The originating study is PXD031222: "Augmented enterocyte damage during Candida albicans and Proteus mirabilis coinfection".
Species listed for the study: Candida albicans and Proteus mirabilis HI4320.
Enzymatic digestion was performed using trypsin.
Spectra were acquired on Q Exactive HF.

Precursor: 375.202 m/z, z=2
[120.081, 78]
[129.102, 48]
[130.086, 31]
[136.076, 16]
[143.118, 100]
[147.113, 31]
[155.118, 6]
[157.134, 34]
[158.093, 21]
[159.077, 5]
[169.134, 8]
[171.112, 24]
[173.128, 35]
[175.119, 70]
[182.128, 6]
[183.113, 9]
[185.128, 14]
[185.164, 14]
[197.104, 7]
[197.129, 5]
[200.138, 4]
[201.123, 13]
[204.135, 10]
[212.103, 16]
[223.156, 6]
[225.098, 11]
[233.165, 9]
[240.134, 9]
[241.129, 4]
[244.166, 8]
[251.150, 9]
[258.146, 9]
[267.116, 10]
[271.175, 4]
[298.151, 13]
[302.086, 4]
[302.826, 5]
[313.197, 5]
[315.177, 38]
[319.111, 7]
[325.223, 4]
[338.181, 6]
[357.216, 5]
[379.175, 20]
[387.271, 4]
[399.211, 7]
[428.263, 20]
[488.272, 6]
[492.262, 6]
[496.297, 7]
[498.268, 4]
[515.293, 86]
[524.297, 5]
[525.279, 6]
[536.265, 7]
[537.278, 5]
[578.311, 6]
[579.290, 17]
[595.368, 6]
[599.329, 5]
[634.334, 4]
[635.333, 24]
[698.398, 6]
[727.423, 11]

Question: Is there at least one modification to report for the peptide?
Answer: Yes: oxidation on M6.

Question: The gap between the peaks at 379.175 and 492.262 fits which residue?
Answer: Observed 113.087, residue mass 113.084, matched to leucine or isoleucine (L/I).

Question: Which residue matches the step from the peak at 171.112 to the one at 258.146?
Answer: Subtraction gives 87.034, which matches the residue mass of serine (S) (87.032).

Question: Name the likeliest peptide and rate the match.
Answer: {"GLSLGM(+15.99)R": "95%"}

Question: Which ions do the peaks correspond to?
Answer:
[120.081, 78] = ?
[129.102, 48] = ?
[130.086, 31] = ?
[136.076, 16] = ?
[143.118, 100] = a2
[147.113, 31] = ?
[155.118, 6] = ?
[157.134, 34] = ?
[158.093, 21] = y1-NH3
[159.077, 5] = ?
[169.134, 8] = ?
[171.112, 24] = b2
[173.128, 35] = ?
[175.119, 70] = y1
[182.128, 6] = ?
[183.113, 9] = ?
[185.128, 14] = ?
[185.164, 14] = ?
[197.104, 7] = ?
[197.129, 5] = ?
[200.138, 4] = ?
[201.123, 13] = ?
[204.135, 10] = ?
[212.103, 16] = ?
[223.156, 6] = ?
[225.098, 11] = ?
[233.165, 9] = ?
[240.134, 9] = b3-H2O
[241.129, 4] = ?
[244.166, 8] = ?
[251.150, 9] = ?
[258.146, 9] = b3
[267.116, 10] = ?
[271.175, 4] = ?
[298.151, 13] = ?
[302.086, 4] = ?
[302.826, 5] = ?
[313.197, 5] = ?
[315.177, 38] = y3-CH4SO
[319.111, 7] = ?
[325.223, 4] = ?
[338.181, 6] = y6-NH3^2
[357.216, 5] = ?
[379.175, 20] = y3
[387.271, 4] = ?
[399.211, 7] = ?
[428.263, 20] = y4-CH4SO
[488.272, 6] = ?
[492.262, 6] = y4
[496.297, 7] = ?
[498.268, 4] = ?
[515.293, 86] = y5-CH4SO
[524.297, 5] = ?
[525.279, 6] = ?
[536.265, 7] = ?
[537.278, 5] = ?
[578.311, 6] = ?
[579.290, 17] = y5
[595.368, 6] = ?
[599.329, 5] = ?
[634.334, 4] = ?
[635.333, 24] = ?
[698.398, 6] = ?
[727.423, 11] = ?

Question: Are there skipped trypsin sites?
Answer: No, none.

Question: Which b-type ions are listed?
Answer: b2 and b3.

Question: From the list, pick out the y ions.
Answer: y1, y3, y4 and y5.